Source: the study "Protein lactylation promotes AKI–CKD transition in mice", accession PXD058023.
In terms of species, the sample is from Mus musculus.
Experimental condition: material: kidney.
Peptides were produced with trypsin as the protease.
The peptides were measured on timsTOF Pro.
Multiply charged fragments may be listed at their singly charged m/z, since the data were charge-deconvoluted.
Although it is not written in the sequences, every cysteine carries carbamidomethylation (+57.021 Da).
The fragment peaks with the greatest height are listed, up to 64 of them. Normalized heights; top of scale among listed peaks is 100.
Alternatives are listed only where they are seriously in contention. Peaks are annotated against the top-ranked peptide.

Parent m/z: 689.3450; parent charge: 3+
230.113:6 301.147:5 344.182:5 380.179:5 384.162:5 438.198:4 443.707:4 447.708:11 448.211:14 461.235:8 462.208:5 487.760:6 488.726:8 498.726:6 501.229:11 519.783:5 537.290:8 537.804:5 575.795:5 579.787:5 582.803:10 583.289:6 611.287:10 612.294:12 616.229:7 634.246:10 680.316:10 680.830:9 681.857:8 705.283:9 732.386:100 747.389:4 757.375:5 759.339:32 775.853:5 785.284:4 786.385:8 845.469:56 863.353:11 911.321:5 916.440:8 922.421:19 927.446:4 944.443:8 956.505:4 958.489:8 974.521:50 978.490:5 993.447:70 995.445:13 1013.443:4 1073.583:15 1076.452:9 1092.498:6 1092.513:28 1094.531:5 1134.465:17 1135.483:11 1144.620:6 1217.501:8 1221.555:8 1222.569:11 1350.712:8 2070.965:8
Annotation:
380.179	b6++
461.235	y4
487.760	y8++
537.290	y9++
611.287	b10++
732.386	y6
759.339	b6
845.469	y7
916.440	b15-NH3++
922.421	b7
956.505	y8-H2O
974.521	y8
993.447	b8
1073.583	y9
1092.513	b9
1144.620	y10
1221.555	b10
Peptide: KIENCNYAVELGK[hydroxyisobutyryl]NEAK 0.40